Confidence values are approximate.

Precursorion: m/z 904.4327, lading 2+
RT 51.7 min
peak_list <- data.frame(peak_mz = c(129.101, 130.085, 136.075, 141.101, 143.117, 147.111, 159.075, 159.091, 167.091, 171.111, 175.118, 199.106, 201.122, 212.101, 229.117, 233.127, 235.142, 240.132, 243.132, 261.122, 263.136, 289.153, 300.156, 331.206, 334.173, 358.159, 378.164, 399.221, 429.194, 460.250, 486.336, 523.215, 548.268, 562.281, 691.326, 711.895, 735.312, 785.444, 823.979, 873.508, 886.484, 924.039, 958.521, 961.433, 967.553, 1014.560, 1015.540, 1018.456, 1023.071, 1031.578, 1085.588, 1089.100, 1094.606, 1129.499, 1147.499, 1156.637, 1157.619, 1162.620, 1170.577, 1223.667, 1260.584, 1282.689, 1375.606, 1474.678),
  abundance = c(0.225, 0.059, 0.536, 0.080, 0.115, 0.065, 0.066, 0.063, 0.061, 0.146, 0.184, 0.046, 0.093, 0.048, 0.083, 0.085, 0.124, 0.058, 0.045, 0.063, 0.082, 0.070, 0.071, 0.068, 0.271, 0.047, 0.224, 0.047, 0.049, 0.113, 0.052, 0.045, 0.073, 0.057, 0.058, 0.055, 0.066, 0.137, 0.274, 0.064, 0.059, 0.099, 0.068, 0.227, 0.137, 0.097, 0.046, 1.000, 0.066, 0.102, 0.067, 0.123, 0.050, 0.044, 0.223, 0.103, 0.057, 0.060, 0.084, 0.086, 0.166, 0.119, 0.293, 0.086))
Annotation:
m/z 1018.46: y8
m/z 136.08: Imm-Y
m/z 1375.61: y11
m/z 334.17: b3
m/z 378.16: internal-YVD
m/z 1147.50: y9
m/z 175.12: y1
m/z 1260.58: y10
m/z 171.11: b2
m/z 235.14: internal-VY-CO
m/z 143.12: a2
m/z 460.25: y3
m/z 201.12: internal-DL-CO
m/z 1474.68: y12
m/z 229.12: internal-DL
m/z 263.14: internal-VY
m/z 548.27: b5
m/z 358.16: internal-DLE
m/z 243.13: internal-LE
Rank 1: AVYVDLEPSVC(cam)DE(cam)VR (0.60) or another sequence or form (0.40)
Measured neutral mass: 1806.851 Da

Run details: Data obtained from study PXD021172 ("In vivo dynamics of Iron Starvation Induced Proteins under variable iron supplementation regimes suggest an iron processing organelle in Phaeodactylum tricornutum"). The sample was sourced from Phaeodactylum tricornutum. The sample: material: cells. Enzyme used for proteolysis: trypsin. Data were collected on Q Exactive Plus.